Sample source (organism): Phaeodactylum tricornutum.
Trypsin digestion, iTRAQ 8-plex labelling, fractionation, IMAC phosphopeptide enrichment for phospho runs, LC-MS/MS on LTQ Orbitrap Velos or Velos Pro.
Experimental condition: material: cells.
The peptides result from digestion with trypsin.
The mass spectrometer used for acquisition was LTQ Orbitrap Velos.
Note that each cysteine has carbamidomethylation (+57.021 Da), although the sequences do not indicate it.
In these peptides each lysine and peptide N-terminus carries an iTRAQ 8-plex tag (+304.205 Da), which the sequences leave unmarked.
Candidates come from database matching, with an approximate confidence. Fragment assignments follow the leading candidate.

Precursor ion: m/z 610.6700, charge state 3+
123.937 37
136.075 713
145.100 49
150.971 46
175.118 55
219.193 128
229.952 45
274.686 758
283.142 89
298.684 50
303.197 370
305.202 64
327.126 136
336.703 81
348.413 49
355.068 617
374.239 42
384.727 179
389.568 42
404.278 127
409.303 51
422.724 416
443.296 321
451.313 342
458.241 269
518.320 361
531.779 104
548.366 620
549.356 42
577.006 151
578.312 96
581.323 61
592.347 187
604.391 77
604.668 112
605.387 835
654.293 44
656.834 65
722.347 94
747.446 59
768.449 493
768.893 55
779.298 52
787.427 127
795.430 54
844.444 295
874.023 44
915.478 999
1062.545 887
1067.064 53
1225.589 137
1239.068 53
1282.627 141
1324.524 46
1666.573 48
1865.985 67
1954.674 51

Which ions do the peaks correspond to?
136.08 (immonium Y); 274.69 (y2²⁺); 303.20 (y3²⁺); 327.13 (internal PGDG); 384.73 (y4²⁺); 404.28 (b1); 451.31 (y1); 518.32 (b2); 548.37 (y2); 604.67 (precursor-H2O³⁺); 605.39 (y3); 656.83 (y10²⁺); 768.45 (y4); 787.43 (b5); 844.44 (b6); 915.48 (b7); 1062.55 (b8); 1225.59 (b9); 1282.63 (b10)

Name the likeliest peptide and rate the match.
- VNPGDGAFYGPK - confident, 99%

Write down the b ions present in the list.
b1, b2, b5, b6, b7, b8, b9 and b10.

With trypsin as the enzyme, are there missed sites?
Zero missed sites.